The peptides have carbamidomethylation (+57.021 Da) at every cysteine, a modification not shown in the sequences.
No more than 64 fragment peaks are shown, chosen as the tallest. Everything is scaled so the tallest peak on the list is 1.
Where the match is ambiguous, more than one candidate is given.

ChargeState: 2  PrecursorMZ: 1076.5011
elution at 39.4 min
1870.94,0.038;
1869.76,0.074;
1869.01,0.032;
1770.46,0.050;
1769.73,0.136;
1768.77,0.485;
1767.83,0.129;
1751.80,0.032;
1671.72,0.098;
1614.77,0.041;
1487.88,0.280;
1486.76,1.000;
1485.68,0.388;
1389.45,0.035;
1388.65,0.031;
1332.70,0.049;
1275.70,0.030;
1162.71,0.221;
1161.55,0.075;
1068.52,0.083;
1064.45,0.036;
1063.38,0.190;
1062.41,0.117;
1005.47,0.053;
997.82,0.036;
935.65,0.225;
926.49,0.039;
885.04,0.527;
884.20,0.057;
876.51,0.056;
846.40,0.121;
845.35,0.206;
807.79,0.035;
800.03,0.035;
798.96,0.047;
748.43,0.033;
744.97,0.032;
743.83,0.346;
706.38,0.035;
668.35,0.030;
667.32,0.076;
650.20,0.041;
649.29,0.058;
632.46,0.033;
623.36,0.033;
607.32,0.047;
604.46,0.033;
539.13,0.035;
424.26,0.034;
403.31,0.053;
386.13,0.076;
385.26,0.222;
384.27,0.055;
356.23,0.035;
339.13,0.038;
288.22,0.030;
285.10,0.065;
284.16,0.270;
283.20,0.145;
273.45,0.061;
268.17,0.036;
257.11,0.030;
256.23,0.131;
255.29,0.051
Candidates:
1. PWTPGQPGGLVGCPGSGGSPMR (99%)
Molecular formula: C92H142N28O28S2; Share of listed intensity explained: 34%; Order not shown by the fragments: P1-W2, P4-G5, G8-L10, G15-S16, G17-S19, P20-R22
Annotation:
1870.94,0.038 ?;
1869.76,0.074 ?;
1869.01,0.032 y20;
1770.46,0.050 ?;
1769.73,0.136 ?;
1768.77,0.485 ?;
1767.83,0.129 y19;
1751.80,0.032 ?;
1671.72,0.098 ?;
1614.77,0.041 ?;
1487.88,0.280 ?;
1486.76,1.000 ?;
1485.68,0.388 y16;
1389.45,0.035 ?;
1388.65,0.031 y15;
1332.70,0.049 ?;
1275.70,0.030 ?;
1162.71,0.221 ?;
1161.55,0.075 y12;
1068.52,0.083 ?;
1064.45,0.036 ?;
1063.38,0.190 ?;
1062.41,0.117 y11;
1005.47,0.053 y10;
997.82,0.036 ?;
935.65,0.225 ?;
926.49,0.039 ?;
885.04,0.527 ?;
884.20,0.057 ?;
876.51,0.056 ?;
846.40,0.121 y9 isotope;
845.35,0.206 y9;
807.79,0.035 ?;
800.03,0.035 ?;
798.96,0.047 ?;
748.43,0.033 y8;
744.97,0.032 ?;
743.83,0.346 y16++;
706.38,0.035 ?;
668.35,0.030 b6 isotope;
667.32,0.076 b6;
650.20,0.041 ?;
649.29,0.058 b6-H2O;
632.46,0.033 ?;
623.36,0.033 ?;
607.32,0.047 ?;
604.46,0.033 y6;
539.13,0.035 b5;
424.26,0.034 ?;
403.31,0.053 y3;
386.13,0.076 ?;
385.26,0.222 b3;
384.27,0.055 ?;
356.23,0.035 ?;
339.13,0.038 ?;
288.22,0.030 y2-H2O;
285.10,0.065 ?;
284.16,0.270 b2;
283.20,0.145 ?;
273.45,0.061 ?;
268.17,0.036 ?;
257.11,0.030 ?;
256.23,0.131 a2;
255.29,0.051 ?

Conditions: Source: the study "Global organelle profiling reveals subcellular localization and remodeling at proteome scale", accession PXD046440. Species listed for the study: Homo sapiens and Human coronavirus OC43. Protease used: trypsin. Spectra were acquired by HCD fragmentation; the instrument was Orbitrap Fusion Lumos. Fragments were measured at unit resolution, so match them within 0.5 m/z.